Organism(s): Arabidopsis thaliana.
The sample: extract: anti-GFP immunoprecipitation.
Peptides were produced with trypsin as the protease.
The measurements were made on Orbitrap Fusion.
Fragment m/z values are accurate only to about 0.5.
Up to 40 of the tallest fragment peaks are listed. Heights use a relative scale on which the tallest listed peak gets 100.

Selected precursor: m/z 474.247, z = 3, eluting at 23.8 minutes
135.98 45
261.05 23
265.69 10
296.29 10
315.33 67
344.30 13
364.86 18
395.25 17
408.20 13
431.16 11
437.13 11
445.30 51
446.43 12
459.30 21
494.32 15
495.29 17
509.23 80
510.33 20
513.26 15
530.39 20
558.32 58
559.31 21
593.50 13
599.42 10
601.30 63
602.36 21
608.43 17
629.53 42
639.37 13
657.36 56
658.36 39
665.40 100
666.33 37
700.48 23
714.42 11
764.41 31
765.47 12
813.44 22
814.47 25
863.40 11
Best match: YGTHVVVGVTM[Oxidation]GGK (99%)
Modifications: oxidation on M11
Elemental formula: C62H101N17O19S
Calculated mass: 1419.7180 Da
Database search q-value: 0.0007
Measured neutral mass: 1419.719 Da
Order not fixed by the main ion series: T3-H4, G12-K14
Peak labels:
135.98 45 imm Y
261.05 23 y3
265.69 10 unassigned
296.29 10 unassigned
315.33 67 unassigned
344.30 13 unassigned
364.86 18 unassigned
395.25 17 unassigned
408.20 13 y4
431.16 11 unassigned
437.13 11 unassigned
445.30 51 unassigned
446.43 12 unassigned
459.30 21 b4
494.32 15 unassigned
495.29 17 unassigned
509.23 80 y5
510.33 20 y5 iso1
513.26 15 unassigned
530.39 20 unassigned
558.32 58 b5
559.31 21 b5 iso1
593.50 13 unassigned
599.42 10 unassigned
601.30 63 y12^2
602.36 21 unassigned
608.43 17 y6
629.53 42 y13^2
639.37 13 b6-H2O
657.36 56 b6
658.36 39 unassigned
665.40 100 y7
666.33 37 y7 iso1
700.48 23 unassigned
714.42 11 unassigned
764.41 31 y8
765.47 12 y8 iso1
813.44 22 b8
814.47 25 unassigned
863.40 11 y9